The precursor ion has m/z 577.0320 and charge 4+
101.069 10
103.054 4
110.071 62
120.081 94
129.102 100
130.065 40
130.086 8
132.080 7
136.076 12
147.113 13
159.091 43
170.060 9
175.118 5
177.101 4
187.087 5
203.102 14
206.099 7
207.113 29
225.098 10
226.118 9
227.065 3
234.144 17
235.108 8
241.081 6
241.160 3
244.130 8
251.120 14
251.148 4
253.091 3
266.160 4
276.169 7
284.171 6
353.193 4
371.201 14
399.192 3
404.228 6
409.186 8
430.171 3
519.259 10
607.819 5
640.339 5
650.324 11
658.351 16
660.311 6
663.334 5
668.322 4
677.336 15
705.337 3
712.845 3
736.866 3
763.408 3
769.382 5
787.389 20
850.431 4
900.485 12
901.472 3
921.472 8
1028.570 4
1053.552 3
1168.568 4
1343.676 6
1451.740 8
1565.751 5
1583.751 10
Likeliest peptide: FKQDWQEEADKLESSLHSK 0.99
Elemental formula: C101H153N27O35 | Error: -1.4 ppm | Explained intensity: 67% | Source protein: Uncharacterized protein (HMPREF9195_00429, A0AA87NTM1) | Order not fixed by the main ion series: F1-K2, A9-D10, S14-L16
Peak identities:
129.10: y1-H2O
120.08: immonium F
110.07: immonium H
159.09: immonium W
787.39: y7
234.14: y2
658.35: y6
677.34: a5
371.20: y3
147.11: y1
900.49: y8
519.26: b4
101.07: immonium Q
225.10: HS internal
1583.75: y14-NH3
244.13: DK internal
130.09: y1-NH3
276.17: b2
404.23: b3
1343.68: y12
663.33: y12-H2O 2+
607.82: y11 2+
640.34: y6-H2O
769.38: y7-H2O
177.10: y3-H2O 2+
1028.57: y9
251.15: LH internal
353.19: y3-H2O
736.87: y13 2+
430.17: QDW internal
705.34: b5

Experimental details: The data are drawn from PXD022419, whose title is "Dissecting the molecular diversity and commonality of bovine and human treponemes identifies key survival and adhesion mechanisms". Recorded for this sample: material: cell pellet. The protease used was trypsin. Which instrument? Q Exactive.